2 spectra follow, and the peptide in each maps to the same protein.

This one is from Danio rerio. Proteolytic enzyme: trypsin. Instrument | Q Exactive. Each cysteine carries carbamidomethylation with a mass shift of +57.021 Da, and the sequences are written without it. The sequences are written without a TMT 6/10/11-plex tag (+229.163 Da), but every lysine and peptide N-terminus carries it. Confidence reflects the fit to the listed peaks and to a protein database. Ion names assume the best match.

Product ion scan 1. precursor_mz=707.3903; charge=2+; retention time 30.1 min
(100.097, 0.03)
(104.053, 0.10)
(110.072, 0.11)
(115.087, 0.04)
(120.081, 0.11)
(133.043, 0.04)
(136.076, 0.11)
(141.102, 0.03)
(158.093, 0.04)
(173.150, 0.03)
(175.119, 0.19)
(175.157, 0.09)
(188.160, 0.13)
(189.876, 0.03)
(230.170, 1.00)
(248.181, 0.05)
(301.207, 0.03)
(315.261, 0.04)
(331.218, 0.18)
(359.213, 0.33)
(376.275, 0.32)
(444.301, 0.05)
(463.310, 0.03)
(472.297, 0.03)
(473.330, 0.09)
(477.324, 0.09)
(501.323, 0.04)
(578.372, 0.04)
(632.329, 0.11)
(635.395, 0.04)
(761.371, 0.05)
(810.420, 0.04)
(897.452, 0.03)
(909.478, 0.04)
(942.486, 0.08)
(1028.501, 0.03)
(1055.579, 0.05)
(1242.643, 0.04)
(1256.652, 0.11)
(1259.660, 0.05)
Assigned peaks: 120.081 = F immonium, 133.043 = C(cam) immonium, 230.170 = cleaved tag, 331.218 = a1, 359.213 = b1, 376.275 = y1, 444.301 = a2, 472.297 = b2, 477.324 = y2, 578.372 = y3, 632.329 = b3, 635.395 = y4, 942.486 = y6, 1055.579 = y7
Best candidate: EICFGTTK, confident, 99%

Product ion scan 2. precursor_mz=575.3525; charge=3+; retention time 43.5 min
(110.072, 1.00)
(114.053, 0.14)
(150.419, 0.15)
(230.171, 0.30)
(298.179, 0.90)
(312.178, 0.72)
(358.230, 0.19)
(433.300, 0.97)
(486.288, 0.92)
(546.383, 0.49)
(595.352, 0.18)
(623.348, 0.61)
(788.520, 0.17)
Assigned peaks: 110.072 = H immonium, 230.171 = cleaved tag, 312.178 = b3++, 358.230 = b1, 433.300 = y2, 486.288 = b2, 546.383 = y3, 595.352 = a3, 623.348 = b3
Best candidate: QQHVIETLIGK, confident, 99%

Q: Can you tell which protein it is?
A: T-complex protein 1 subunit epsilon (cct5, Q6NVI6).

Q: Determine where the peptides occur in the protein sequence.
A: EICFGTTK (361-368), QQHVIETLIGK (503-513).

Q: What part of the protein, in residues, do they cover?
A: A total of 19 of 541 residues (4%).